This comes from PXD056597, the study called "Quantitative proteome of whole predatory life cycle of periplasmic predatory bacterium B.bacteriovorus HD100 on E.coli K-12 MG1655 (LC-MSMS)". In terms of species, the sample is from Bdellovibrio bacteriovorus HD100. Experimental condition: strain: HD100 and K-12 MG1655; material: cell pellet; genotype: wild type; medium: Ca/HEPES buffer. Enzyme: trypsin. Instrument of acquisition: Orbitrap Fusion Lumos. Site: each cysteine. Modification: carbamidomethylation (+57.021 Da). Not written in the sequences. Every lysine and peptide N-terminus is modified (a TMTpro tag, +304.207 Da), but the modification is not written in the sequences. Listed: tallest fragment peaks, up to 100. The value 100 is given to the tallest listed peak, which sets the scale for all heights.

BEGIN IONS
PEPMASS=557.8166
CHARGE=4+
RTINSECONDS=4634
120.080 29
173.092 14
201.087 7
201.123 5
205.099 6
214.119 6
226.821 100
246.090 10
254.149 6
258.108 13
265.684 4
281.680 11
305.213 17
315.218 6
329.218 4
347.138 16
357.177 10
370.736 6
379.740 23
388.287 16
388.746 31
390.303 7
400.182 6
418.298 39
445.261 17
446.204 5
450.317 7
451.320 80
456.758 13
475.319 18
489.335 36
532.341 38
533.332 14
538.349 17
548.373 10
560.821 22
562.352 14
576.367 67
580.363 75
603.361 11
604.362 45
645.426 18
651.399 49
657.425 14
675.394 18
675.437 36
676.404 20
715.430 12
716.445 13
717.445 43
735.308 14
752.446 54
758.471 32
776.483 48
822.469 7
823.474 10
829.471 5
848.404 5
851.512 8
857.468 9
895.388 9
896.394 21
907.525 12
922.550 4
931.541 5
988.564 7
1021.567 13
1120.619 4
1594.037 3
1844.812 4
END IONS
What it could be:
- IGTVTMNVGEAVTAEK: 99%
PTMs: only the fixed ones
Formula: C84[13C]14H168N20[15N]4O31S
Monoisotopic mass: 2227.2379 Da
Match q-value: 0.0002
Protein match: Large ribosomal subunit protein uL1 (rplA, Q6MJ04)
Protein positions: 140-155
Annotated peaks:
- y1, 451.320
- y2, 580.363
- y3, 651.399
- y4, 752.446
- y5, 851.512
- y6, 922.550
- b1, 418.298
- b2, 475.319
- b3, 576.367
- b4, 675.437
- b5, 776.483
- b6, 907.525
- b7, 1021.567
- y2-H2O, 562.352
- y2-H2O²⁺, 281.680
- b4-H2O, 657.425
- b5-H2O, 758.471
- a1, 390.303
- a3, 548.373
- internal TA, 173.092
- internal EA, 201.087
- internal TV, 201.123
- internal NV, 214.119
- internal MN, 246.090
- internal GEA, 258.108
- internal TMN, 347.138
- internal VGEA, 357.177
- internal NVGE, 400.182
- internal VTMN, 446.204
- tag ion, 305.213
Probably mixed in: DIALVDGFKS (3+, m/z 558.33): y2 538.349, b3 604.362, b4 717.445, y5 857.468, b6 931.541, b7 988.564